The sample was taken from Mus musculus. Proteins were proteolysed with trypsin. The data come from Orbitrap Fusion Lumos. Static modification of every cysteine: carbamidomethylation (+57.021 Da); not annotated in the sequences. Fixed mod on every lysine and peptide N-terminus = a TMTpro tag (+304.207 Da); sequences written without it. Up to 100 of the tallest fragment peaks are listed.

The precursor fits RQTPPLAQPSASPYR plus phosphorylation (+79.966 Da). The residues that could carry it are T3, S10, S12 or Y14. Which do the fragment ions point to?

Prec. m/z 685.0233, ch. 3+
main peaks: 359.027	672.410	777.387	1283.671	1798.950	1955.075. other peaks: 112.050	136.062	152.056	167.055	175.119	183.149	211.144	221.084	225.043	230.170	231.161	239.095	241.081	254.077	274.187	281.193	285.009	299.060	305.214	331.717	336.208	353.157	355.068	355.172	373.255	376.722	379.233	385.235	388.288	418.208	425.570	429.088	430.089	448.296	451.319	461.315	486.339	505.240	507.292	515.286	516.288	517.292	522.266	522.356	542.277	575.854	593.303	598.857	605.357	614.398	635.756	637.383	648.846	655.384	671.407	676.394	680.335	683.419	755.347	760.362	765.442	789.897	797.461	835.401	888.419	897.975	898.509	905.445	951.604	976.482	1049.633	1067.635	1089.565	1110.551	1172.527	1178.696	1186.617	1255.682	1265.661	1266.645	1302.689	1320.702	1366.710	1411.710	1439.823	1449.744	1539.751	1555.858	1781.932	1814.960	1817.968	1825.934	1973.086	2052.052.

The site is T3: RQT[Phospho]PPLAQPSASPYR. Putting the modification on T3 matches y7 at 777.387, y9 at 976.482 and y12 at 1283.671; putting it on S10 does not. T3 fits y7 at 777.387, y9 at 976.482 and y12 at 1283.671; the alternative, S12, fails to. The ions y7 at 777.387, y9 at 976.482 and y12 at 1283.671 fit T3 and not Y14.

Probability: 99%
Assignments:
- 175.12: y1
- 522.27: y4
- 593.30: y5
- 680.34: y6
- 777.39: y7
- 905.45: y8
- 976.48: y9
- 1089.57: y10
- 1186.62: y11
- 1283.67: y12
- 461.32: b1
- 231.16: b1^2+
- 418.21: y3-NH3
- 505.24: y4-NH3
- 760.36: y7-NH3
- 888.42: y8-NH3
- 1265.66: y12-H2O
- 1266.65: y12-NH3
- 1366.71: y13-H3PO4
- 672.41: b3-H3PO4
- 385.24: b4-H3PO4^2+
- 1178.70: b8-H3PO4
- 183.15: internal PL-CO
- 211.14: internal PL
- 379.23: internal PPLA
- 507.29: internal PPLAQ
- 305.21: whole tag